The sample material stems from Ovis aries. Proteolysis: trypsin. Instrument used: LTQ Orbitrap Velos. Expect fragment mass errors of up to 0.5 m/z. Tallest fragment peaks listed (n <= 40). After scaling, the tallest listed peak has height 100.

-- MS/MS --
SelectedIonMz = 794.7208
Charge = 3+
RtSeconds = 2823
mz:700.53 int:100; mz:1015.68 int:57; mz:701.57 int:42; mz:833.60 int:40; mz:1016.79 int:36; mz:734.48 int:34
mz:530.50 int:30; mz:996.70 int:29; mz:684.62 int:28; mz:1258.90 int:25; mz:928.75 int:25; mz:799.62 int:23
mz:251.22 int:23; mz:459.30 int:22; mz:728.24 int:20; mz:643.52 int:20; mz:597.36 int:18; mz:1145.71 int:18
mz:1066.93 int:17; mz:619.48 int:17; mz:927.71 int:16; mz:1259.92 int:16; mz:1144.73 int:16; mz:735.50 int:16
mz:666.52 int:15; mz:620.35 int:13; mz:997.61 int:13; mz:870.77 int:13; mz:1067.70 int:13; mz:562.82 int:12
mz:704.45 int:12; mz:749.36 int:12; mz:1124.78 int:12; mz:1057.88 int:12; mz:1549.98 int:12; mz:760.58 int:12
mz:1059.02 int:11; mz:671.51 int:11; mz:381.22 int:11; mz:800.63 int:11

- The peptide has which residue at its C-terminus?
  The residue is lysine (K).

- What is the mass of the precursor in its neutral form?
  Subtract 1.00728 from the m/z and multiply the result by 3: 2381.141 Da.

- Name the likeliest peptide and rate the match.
  HIDC(cam)AHVYQNESEVGLALQAK
Assignment confidence: 0.99

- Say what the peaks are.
  251.22	b2
459.30	y4
530.50	y5
562.82	b9(2+)
597.36	b5
643.52	y6
684.62	b11(2+)
700.53	y7
701.57	y7 13C
728.24	b12(2+)
734.48	b6
735.50	b6 13C
749.36	y20(3+)
799.62	y8
800.63	y8 13C
870.77	b15(2+)
928.75	y9
1015.68	y10
1016.79	y10 13C
1066.93	y19(2+)
1144.73	y11
1258.90	y12
1259.92	y12 13C
1549.98	y14

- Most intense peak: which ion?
  You are looking at y7 at m/z 700.53, which corresponds to the last 7 residues (GLALQAK), charge 1+.